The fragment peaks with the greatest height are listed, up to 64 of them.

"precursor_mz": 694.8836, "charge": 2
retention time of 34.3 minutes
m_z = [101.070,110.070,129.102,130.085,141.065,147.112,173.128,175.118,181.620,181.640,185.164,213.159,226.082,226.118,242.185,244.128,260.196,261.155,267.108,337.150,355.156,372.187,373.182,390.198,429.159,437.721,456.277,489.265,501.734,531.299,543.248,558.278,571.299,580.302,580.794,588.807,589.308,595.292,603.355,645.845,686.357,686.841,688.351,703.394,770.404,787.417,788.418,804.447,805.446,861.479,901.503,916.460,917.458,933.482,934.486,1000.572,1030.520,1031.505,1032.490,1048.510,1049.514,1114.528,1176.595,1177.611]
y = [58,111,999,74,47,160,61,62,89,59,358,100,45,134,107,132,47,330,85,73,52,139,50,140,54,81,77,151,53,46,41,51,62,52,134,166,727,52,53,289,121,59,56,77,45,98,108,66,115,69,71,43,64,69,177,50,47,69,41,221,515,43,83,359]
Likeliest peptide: VLKDETTLVENK
P(correct): 0.99
Elemental formula: C60H105N15O22
Error: -2.3 ppm
Share of listed intensity explained: 42%
Bonds covered: 10 of 11
Peak identities:
m/z 147.112: y1
m/z 261.155: y2
m/z 390.198: y3
m/z 489.265: y4
m/z 703.394: y6
m/z 804.447: y7
m/z 933.482: y8
m/z 1048.510: y9
m/z 1176.595: y10
m/z 588.807: y10^2
m/z 213.159: b2
m/z 456.277: b4
m/z 787.417: b7
m/z 129.102: y1-H2O
m/z 130.085: y1-NH3
m/z 244.128: y2-NH3
m/z 372.187: y3-H2O
m/z 916.460: y8-NH3
m/z 185.164: a2

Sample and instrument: The sample material stems from Arabidopsis thaliana. Enzyme: trypsin. Fragmentation by HCD; spectra measured on Orbitrap Fusion.